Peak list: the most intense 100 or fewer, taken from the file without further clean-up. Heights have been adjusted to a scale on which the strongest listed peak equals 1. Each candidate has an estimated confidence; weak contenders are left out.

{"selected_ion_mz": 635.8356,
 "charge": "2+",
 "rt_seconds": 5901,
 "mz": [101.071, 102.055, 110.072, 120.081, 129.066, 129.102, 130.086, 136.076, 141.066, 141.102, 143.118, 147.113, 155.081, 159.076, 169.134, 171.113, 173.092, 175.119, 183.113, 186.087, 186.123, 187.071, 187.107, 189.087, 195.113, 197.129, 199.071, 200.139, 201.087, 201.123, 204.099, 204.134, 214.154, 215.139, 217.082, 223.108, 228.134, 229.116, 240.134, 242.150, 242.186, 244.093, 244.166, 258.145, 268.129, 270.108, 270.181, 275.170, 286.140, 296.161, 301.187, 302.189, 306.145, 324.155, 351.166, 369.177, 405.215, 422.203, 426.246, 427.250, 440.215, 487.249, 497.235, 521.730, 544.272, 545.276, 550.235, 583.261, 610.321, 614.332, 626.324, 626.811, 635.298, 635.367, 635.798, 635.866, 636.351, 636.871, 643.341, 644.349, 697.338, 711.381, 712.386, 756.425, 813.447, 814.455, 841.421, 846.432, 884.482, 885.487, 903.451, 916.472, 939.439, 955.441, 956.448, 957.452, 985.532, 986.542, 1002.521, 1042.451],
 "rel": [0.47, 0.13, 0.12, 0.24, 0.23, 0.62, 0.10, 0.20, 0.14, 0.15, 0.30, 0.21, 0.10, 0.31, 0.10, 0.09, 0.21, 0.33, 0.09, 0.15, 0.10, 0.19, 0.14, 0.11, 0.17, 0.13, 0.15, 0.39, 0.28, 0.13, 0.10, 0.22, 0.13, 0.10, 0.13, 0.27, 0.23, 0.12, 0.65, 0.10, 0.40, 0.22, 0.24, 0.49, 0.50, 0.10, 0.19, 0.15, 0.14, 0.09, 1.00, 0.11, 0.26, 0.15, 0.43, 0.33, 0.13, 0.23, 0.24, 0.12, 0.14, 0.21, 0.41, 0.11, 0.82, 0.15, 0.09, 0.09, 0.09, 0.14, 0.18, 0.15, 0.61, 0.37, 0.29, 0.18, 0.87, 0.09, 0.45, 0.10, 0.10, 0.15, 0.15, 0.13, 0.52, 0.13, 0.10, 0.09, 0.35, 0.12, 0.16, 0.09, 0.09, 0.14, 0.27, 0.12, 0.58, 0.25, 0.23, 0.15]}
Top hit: [Carbamidomethyl]-EVTAGLVGPDAGK - low; alternatively E[Carbamidomethyl]VTAGLVGPDAGK - very low
Localization is not certain.
Matched peaks for the first candidate:
| m/z | ion |
|---|---|
| 102.055 | immonium E |
| 129.102 | y1-H2O |
| 130.086 | y1-NH3 |
| 147.113 | y1 |
| 159.076 | a1 |
| 186.123 | y2-H2O |
| 187.071 | b1 |
| 187.107 | y2-NH3 |
| 204.134 | y2 |
| 242.150 | int. AGL |
| 244.093 | int. DAG |
| 258.145 | a2 |
| 268.129 | b2-H2O |
| 270.108 | int. GPD |
| 270.181 | int. GLV |
| 275.170 | y3 |
| 286.140 | b2 |
| 369.177 | b3-H2O |
| 440.215 | b4-H2O |
| 487.249 | y5 |
| 497.235 | b5-H2O |
| 544.272 | y6 |
| 545.276 | y6 isotope |
| 610.321 | b6-H2O |
| 643.341 | y7 |
| 644.349 | y7 isotope |
| 756.425 | y8 |
| 813.447 | y9 |
| 814.455 | y9 isotope |
| 884.482 | y10 |
| 885.487 | y10 isotope |
| 985.532 | y11 |
| 986.542 | y11 isotope |

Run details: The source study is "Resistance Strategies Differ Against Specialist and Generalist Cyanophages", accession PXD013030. Protease for the digest: trypsin. Mass spectrometer Q Exactive, fragmentation HCD.